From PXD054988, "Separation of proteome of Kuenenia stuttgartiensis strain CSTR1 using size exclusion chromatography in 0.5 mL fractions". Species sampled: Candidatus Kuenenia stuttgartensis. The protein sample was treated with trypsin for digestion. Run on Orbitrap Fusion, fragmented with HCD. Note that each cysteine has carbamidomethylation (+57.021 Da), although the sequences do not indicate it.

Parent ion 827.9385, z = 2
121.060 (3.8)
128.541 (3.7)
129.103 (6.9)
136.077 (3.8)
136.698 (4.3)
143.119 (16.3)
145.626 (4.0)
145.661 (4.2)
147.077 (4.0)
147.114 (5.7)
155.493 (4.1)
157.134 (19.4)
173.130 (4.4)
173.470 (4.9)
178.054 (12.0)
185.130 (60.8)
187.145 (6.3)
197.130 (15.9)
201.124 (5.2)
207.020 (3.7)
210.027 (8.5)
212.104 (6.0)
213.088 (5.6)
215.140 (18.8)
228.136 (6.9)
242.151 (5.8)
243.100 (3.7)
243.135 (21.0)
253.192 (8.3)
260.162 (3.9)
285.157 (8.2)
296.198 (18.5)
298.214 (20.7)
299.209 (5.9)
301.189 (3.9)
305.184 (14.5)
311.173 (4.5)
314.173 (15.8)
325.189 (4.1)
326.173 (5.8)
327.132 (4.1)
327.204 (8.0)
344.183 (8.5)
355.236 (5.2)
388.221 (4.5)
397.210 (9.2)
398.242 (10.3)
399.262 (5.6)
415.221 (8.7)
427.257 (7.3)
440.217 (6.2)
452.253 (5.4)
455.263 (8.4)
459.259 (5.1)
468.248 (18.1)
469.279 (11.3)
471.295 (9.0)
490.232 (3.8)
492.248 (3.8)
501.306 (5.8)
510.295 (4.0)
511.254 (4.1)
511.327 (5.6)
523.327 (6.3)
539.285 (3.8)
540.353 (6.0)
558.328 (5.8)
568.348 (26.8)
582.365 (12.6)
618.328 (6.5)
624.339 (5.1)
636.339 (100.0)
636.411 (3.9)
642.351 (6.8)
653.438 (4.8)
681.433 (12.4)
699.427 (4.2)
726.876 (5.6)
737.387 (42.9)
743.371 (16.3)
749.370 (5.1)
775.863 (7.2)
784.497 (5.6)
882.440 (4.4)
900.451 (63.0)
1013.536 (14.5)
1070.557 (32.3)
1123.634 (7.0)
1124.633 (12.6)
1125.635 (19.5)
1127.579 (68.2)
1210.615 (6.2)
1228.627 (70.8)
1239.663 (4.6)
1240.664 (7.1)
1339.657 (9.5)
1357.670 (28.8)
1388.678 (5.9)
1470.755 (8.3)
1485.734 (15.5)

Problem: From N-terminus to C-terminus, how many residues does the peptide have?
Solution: 16 residues long.

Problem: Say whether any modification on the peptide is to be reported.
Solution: None to report.

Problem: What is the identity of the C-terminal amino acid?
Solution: Lysine [K].

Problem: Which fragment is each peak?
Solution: 147.114 y1, 305.184 y3, 468.248 y4, 539.285 y5, 636.339 y6, 737.387 y7, 900.451 y8, 1013.536 y9, 1070.557 y10, 1127.579 y11, 1228.627 y12, 1357.670 y13, 1470.755 y14, 185.130 b2, 298.214 b3, 427.257 b4, 642.351 b7, 129.103 y1-H2O, 618.328 y6-H2O, 882.440 y8-H2O, 1210.615 y12-H2O, 1339.657 y13-H2O, 726.876 y14-H2O++, 510.295 b5-H2O, 624.339 b7-H2O, 157.134 a2, 399.262 a4, 215.140 internal LE-CO, 228.136 internal GGL, 243.135 internal LE, 314.173 internal ALE, 326.173 internal LET-H2O, 344.183 internal LET, 415.221 internal ALET, 490.232 internal PAYGT, 136.077 immonium Y

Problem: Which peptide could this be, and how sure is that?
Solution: IALETGGLYTPAYGTK
How sure: 99%

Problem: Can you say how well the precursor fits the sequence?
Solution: theoretical_mz=827.9380; error=+0.6 ppm.